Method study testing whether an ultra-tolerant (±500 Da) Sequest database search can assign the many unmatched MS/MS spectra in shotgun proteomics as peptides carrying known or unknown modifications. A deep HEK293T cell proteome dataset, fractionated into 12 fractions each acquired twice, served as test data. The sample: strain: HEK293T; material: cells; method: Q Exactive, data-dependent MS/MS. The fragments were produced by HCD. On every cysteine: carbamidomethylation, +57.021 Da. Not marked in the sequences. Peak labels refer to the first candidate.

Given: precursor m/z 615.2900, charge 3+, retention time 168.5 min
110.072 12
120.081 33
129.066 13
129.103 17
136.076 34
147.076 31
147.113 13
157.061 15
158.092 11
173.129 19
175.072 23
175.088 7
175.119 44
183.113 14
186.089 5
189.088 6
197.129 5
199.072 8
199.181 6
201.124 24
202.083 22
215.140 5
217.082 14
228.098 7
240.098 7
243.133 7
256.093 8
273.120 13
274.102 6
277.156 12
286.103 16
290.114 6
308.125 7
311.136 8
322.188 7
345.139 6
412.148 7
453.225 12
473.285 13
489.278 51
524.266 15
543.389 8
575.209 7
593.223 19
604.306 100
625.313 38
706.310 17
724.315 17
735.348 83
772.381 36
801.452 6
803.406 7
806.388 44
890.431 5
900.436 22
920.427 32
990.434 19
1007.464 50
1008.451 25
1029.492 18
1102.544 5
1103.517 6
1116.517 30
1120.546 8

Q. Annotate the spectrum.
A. 136.076 [imm Y] | 147.076 [a2] | 157.061 [b2-H2O] | 158.092 [y1-NH3] | 173.129 [int(LS-CO)] | 175.072 [b2] | 175.119 [y1] | 183.113 [int(LS-H2O)] | 186.089 [int(NA)] | 189.088 [int(SE-CO)] | 199.072 [int(SE-H2O)] | 201.124 [int(LS)] | 202.083 [int(SN)] | 217.082 [int(SE)] | 256.093 [int(SEG-H2O)] | 273.120 [int(SNA)] | 274.102 [int(SEG)] | 277.156 [int(YL)] | 286.103 [b3-H2O] | 290.114 [int(GSY-H2O)] | 308.125 [int(GSY)] | 489.278 [y4] | 593.223 [b6-H2O] | 604.306 [y5] | 706.310 [b7-H2O] | 724.315 [b7] | 735.348 [y6] | 806.388 [y7] | 920.427 [y8] | 990.434 [y9-NH3] | 1007.464 [y9] | 1103.517 [y10-NH3] | 1120.546 [y10]

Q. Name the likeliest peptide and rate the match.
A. SSEGSYLLSNAMDNTVR 99%

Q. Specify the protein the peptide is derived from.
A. U5 small nuclear ribonucleoprotein 40 kDa protein (SNRNP40, Q96DI7), residues 244 to 260.

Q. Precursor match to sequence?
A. Calculated m/z 615.2879 implies an error of +3.5 ppm.